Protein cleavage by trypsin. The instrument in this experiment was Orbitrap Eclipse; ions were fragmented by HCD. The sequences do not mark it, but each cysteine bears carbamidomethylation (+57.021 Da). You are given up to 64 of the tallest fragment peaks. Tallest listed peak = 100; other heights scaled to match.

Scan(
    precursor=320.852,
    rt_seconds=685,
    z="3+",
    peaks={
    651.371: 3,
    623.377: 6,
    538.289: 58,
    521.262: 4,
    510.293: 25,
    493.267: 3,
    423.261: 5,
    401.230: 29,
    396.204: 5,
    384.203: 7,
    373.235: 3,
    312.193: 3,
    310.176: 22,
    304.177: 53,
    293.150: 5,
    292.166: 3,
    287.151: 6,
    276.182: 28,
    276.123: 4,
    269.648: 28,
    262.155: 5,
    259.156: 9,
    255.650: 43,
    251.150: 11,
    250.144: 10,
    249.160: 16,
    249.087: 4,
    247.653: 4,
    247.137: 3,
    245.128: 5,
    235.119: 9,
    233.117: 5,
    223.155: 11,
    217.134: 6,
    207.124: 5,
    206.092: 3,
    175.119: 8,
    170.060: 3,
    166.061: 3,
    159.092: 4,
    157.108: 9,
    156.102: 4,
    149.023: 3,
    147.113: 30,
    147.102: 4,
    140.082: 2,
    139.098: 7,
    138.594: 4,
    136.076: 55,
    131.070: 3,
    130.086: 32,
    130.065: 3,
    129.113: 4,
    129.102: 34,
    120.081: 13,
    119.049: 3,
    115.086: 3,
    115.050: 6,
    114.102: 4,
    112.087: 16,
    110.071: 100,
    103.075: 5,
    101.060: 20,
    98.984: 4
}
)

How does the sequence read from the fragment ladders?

Precursor m/z 320.852 at 3+ works out to 959.534 Da neutral mass.

With water plus a proton (19.018) as the starting point, the y ladder from the C-terminus reads:
y1 147.113: +128.095 = K
y2 310.176: +163.063 = Y
y3 423.261: +113.085 = L/I
Beyond the last y ion, up to the whole peptide (MH+): 537.28 = an unread stretch

b ions, from the N-terminus, starting at a proton (1.007):
b2 304.177: +303.170 = a gap that may be F + R (this step gives no order)
b3 401.230: +97.053 = P
b4 538.289: +137.059 = H
b5 651.371: +113.082 = L/I
MH+ less water exceeds the last b ion by 291.16, corresponding to a gap that may be K + Y (this step gives no order)

That gives [303.170 Da]PHLYK; these steps do not settle the rest. Each L may be isoleucine.

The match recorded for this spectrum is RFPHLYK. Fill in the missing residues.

The gap of 303.170 is RF, calculated 303.170.
Whole peptide: calculated 959.534 Da, measured 959.534.

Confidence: 0.99
Peak annotations:
imm(H) 110.071
imm(R-NH3) 112.087
imm(F) 120.081
y1-H2O 129.102
a1 129.113
y1-NH3 130.086
imm(Y) 136.076
y1 147.113
internal PH-CO 207.124
internal FP-CO 217.134
internal HL-CO 223.155
internal PH 235.119
internal FP 245.128
internal HL 251.150
b4²⁺ 269.648
a2 276.182
b2-NH3 287.151
y2-H2O 292.166
y2-NH3 293.150
b2 304.177
y2 310.176
a3 373.235
b3-NH3 384.203
b3 401.230
y3 423.261
a4 510.293
b4-NH3 521.262
b4 538.289
a5 623.377
b5 651.371